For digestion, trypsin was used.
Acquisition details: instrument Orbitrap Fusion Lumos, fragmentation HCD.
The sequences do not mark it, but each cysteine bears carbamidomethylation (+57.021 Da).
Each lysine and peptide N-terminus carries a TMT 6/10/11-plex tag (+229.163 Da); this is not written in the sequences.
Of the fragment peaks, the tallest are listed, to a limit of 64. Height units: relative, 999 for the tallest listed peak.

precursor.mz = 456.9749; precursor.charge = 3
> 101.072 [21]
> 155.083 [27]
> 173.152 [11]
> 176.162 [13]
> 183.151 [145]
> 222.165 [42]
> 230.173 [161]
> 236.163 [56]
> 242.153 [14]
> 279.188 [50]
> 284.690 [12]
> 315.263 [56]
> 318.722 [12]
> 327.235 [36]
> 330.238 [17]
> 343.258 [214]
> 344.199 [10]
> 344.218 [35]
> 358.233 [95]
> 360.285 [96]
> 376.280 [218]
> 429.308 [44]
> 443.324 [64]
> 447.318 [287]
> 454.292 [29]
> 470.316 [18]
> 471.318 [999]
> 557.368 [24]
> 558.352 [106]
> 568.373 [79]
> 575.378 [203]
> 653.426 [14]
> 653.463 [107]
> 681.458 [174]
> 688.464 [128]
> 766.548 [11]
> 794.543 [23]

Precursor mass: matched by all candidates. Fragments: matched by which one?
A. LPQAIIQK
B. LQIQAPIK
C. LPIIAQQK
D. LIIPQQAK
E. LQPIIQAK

Candidate E. Matches among the b and y ions: 3 for A, 3 for B, 2 for C, 5 for D and 9 for E.

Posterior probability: 0.99
Assignments: 101.072 [Q immonium], 230.173 [tag ion], 242.153 [int. IQ], 315.263 [a1+], 343.258 [b1+], 376.280 [y1+], 429.308 [y2-H2O+], 443.324 [a2+], 447.318 [y2+], 454.292 [b2-NH3+], 471.318 [b2+], 557.368 [y3-H2O+], 558.352 [y3-NH3+], 568.373 [b3+], 575.378 [y3+], 653.463 [a4+], 681.458 [b4+], 688.464 [y4+], 766.548 [a5+], 794.543 [b5+]